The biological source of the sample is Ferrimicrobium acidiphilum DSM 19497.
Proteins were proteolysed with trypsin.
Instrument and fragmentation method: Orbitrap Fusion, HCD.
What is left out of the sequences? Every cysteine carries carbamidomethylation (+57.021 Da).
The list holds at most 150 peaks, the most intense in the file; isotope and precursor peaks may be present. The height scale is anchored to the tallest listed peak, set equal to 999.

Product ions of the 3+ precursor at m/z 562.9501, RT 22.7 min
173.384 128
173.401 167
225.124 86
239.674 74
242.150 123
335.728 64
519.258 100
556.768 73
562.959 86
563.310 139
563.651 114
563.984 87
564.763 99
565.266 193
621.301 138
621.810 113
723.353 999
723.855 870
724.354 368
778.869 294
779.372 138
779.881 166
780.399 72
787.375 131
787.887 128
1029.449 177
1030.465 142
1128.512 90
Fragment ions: 1029.449: y_8 | 1128.512: y_9 | 564.763: y_9^2 | 621.301: y_10^2 | 723.353: y_12^2 | 787.375: y_13^2 | 242.150: b_2 | 778.869: y_13-NH3^2 | 225.124: b_2-NH3 | 723.855: y_12^2 iso1 | 724.354: y_12^2 iso2 | 779.372: y_13-NH3^2 iso1
Proposed peptides: {"IQGFIVSDHQSHYR": "strong, 90%"}
Mods: none
Calculated mass: 1685.8274 Da
Precursor mass error: +0.6 ppm
Explained intensity: 66%
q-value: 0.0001
Measured neutral mass: 1685.828 Da
Order not shown by the fragments: G3-F4, S7-R14